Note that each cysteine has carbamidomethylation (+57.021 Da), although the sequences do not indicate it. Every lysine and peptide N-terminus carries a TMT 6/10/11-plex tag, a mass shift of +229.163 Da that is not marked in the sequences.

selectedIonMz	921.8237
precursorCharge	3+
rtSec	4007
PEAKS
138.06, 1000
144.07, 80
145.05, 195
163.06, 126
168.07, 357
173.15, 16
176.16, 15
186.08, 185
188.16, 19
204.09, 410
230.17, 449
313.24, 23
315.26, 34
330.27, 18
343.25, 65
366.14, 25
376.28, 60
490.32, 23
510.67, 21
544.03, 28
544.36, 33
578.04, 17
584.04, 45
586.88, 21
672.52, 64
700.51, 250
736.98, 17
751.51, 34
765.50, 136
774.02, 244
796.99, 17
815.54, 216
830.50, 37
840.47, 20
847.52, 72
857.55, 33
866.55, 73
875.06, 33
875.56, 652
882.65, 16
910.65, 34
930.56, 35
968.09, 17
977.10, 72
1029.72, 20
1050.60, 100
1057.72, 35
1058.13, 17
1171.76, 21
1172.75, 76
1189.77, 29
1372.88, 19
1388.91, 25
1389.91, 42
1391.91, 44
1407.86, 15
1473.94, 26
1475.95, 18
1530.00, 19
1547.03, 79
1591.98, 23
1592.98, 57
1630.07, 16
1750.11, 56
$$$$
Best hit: LKPLFN[Glycan:HexNAc2Hex5]K
Confidence in the match: fairly confident
Precursor mass error: +1.8 ppm
Share of listed intensity explained: 72%
Cleavages seen: 5 of 6
Protein's organism: Homo sapiens
Peak annotations: 138.06 -> ox HexNAc fragment; 144.07 -> ox HexNAc fragment; 168.07 -> ox HexNAc-2H2O; 186.08 -> ox HexNAc-H2O; 204.09 -> ox HexNAc; 230.17 -> intact tag; 315.26 -> a1; 343.25 -> b1; 366.14 -> ox HexHexNAc; 376.28 -> y1; 490.32 -> y2; 584.04 -> Y1+++; 672.52 -> a2; 700.51 -> b2; 774.02 -> Y0++; 830.50 -> y5-NH3; 847.52 -> y5; 875.56 -> Y1++; 882.65 -> a4; 910.65 -> b4; 977.10 -> Y2++; 1029.72 -> a5; 1057.72 -> b5; 1058.13 -> Y3++; 1171.76 -> b6; 1547.03 -> Y0; 1750.11 -> Y1

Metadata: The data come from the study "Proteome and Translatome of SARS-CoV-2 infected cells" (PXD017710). Species sampled: Homo sapiens. Methanol/chloroform precipitation, urea lysis, LysC/trypsin digestion, C18 SepPak desalting, TMT labelling, pooling, high-pH reversed-phase fractionation (8 fractions); Q Exactive HF. Conditions of this sample: run type: fraction series; material: cells; fraction: 8. The protease used was trypsin. Instrument used: Q Exactive HF. Fragmentation used: HCD.